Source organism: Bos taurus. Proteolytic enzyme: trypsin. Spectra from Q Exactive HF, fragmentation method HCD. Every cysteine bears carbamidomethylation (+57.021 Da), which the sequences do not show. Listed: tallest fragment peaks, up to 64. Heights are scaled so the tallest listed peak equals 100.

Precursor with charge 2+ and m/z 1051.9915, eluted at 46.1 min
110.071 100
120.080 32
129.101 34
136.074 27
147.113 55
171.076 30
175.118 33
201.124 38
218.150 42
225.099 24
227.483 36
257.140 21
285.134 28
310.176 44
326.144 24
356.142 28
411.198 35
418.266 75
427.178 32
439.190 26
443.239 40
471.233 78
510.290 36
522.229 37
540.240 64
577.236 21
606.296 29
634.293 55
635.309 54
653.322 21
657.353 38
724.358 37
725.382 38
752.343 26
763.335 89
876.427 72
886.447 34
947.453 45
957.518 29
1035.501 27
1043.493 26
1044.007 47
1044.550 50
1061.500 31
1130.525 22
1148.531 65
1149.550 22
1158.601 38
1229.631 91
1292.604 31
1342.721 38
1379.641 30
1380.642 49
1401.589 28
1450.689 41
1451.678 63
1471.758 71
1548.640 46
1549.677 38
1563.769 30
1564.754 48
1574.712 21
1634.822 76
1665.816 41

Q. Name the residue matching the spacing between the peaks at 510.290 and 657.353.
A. For a gap of 147.063, the match is phenylalanine (F), with residue mass 147.068.

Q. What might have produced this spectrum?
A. VDSHTLASSNTDFAFSLYK [strong]

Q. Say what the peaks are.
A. {"imm(H)": 110.071, "imm(F)": 120.080, "y1-H2O": 129.101, "imm(Y)": 136.074, "y1": 147.113, "y2": 310.176, "internal SHT": 326.144, "a4": 411.198, "b4": 439.190, "y4": 510.290, "b5-H2O": 522.229, "b5": 540.240, "b6-H2O": 635.309, "b6": 653.322, "y5": 657.353, "b7": 724.358, "parent-NH3(2+)": 1043.493, "y11": 1292.604, "y12": 1379.641, "y12 M+1": 1380.642, "y13": 1450.689, "y14": 1563.769}